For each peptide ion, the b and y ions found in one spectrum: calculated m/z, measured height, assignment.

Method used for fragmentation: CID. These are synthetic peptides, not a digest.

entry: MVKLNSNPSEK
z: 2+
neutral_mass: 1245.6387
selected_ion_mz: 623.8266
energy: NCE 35
ions:
  - [231.116, 3, "b2"]
  - [359.211, 4, "b3"]
  - [363.187, 1, "y3"]
  - [460.240, 16, "y4"]
  - [472.295, 20, "b4"]
  - [508.772, 100, "y9^2"]
  - [558.306, 13, "y10^2"]
  - [574.283, 6, "y5"]
  - [586.338, 5, "b5"]
  - [661.315, 13, "y6"]
  - [673.370, 2, "b6"]
  - [775.358, 50, "y7"]
  - [787.413, 6, "b7"]
  - [888.442, 61, "y8"]
  - [971.498, 2, "b9"]
  - [1016.537, 20, "y9"]
  - [1100.541, 6, "b10"]
  - [1115.605, 2, "y10"]

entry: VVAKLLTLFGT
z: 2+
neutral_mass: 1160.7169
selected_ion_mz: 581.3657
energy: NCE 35
ions:
  - [177.087, 3, "y2"]
  - [199.144, 6, "b2"]
  - [270.181, 1, "b3"]
  - [324.155, 13, "y3"]
  - [398.276, 2, "b4"]
  - [419.792, 7, "b8^2"]
  - [437.239, 11, "y4"]
  - [493.326, 18, "b9^2"]
  - [511.360, 6, "b5"]
  - [521.837, 19, "b10^2"]
  - [538.287, 65, "y5"]
  - [624.444, 100, "b6"]
  - [651.371, 4, "y6"]
  - [725.492, 21, "b7"]
  - [764.455, 2, "y7"]
  - [838.576, 42, "b8"]
  - [892.550, 2, "y8"]
  - [963.587, 22, "y9"]
  - [985.644, 34, "b9"]
  - [1042.666, 4, "b10"]

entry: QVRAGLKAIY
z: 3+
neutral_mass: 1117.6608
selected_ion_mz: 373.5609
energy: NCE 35
ions:
  - [182.081, 100, "y1"]
  - [295.165, 9, "y2"]
  - [304.194, 5, "y5^2"]
  - [313.193, 27, "b6^2"]
  - [368.224, 41, "y7^2"]
  - [412.759, 5, "b8^2"]
  - [446.274, 50, "y8^2"]
  - [469.301, 73, "b9^2"]
  - [494.297, 9, "y4"]
  - [495.808, 14, "y9^2"]
  - [607.381, 5, "y5"]
  - [625.378, 5, "b6"]

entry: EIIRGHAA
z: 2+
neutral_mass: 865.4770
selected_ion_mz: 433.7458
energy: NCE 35
ions:
  - [161.092, 7, "y2"]
  - [243.134, 16, "b2"]
  - [298.151, 2, "y3"]
  - [312.682, 45, "y6^2"]
  - [353.703, 47, "b6^2"]
  - [355.172, 3, "y4"]
  - [356.218, 4, "b3"]
  - [369.224, 1, "y7^2"]
  - [389.222, 100, "b7^2"]
  - [511.274, 6, "y5"]
  - [512.319, 5, "b4"]
  - [569.341, 2, "b5"]
  - [624.358, 31, "y6"]
  - [706.399, 25, "b6"]

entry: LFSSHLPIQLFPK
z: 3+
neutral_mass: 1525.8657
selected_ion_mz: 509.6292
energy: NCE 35
ions:
  - [244.166, 5, "y2"]
  - [261.160, 15, "b2"]
  - [316.692, 1, "y5^2"]
  - [343.187, 3, "b6^2"]
  - [391.234, 5, "y3"]
  - [421.760, 18, "y7^2"]
  - [435.224, 2, "b4"]
  - [448.255, 5, "b8^2"]
  - [478.302, 4, "y8^2"]
  - [504.318, 4, "y4"]
  - [546.832, 4, "y9^2"]
  - [568.827, 2, "b10^2"]
  - [572.283, 3, "b5"]
  - [590.348, 4, "y10^2"]
  - [632.377, 12, "y5"]
  - [633.864, 100, "y11^2"]
  - [642.361, 1, "b11^2"]
  - [685.367, 6, "b6"]
  - [707.398, 35, "y12^2"]
  - [745.461, 1, "y6"]
  - [842.513, 13, "y7"]
  - [895.504, 1, "b8"]
  - [955.598, 1, "y8"]

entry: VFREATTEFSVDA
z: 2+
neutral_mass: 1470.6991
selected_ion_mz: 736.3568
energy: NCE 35
ions:
  - [304.150, 3, "y3"]
  - [391.182, 5, "y4"]
  - [403.245, 5, "b3"]
  - [532.288, 4, "b4"]
  - [538.251, 8, "y5"]
  - [541.269, 3, "b9^2"]
  - [584.785, 13, "b10^2"]
  - [603.325, 10, "b5"]
  - [613.288, 1, "y11^2"]
  - [634.320, 18, "b11^2"]
  - [667.293, 7, "y6"]
  - [686.823, 6, "y12^2"]
  - [691.833, 100, "b12^2"]
  - [704.373, 21, "b6"]
  - [768.341, 3, "y7"]
  - [805.420, 9, "b7"]
  - [869.389, 4, "y8"]
  - [934.463, 22, "b8"]
  - [940.426, 2, "y9"]
  - [1069.468, 5, "y10"]
  - [1081.531, 39, "b9"]
  - [1168.563, 12, "b10"]
  - [1225.570, 2, "y11"]
  - [1267.632, 9, "b11"]

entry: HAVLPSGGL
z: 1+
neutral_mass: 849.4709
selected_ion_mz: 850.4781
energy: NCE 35
ions:
  - [308.172, 25, "b3"]
  - [421.256, 100, "b4"]
  - [430.230, 74, "y5"]
  - [518.309, 3, "b5"]
  - [543.314, 63, "y6"]
  - [605.341, 5, "b6"]
  - [642.382, 12, "y7"]
  - [662.362, 19, "b7"]
  - [713.419, 6, "y8"]
  - [719.383, 21, "b8"]

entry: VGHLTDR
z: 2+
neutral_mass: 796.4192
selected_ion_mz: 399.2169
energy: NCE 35
ions:
  - [157.097, 2, "b2"]
  - [175.119, 16, "y1"]
  - [252.642, 9, "y4^2"]
  - [254.648, 2, "b5^2"]
  - [290.146, 2, "y2"]
  - [294.156, 19, "b3"]
  - [312.161, 6, "b6^2"]
  - [321.172, 100, "y5^2"]
  - [349.683, 44, "y6^2"]
  - [391.194, 36, "y3"]
  - [407.240, 5, "b4"]
  - [504.278, 32, "y4"]
  - [508.288, 1, "b5"]
  - [623.315, 7, "b6"]
  - [641.337, 3, "y5"]
  - [698.358, 2, "y6"]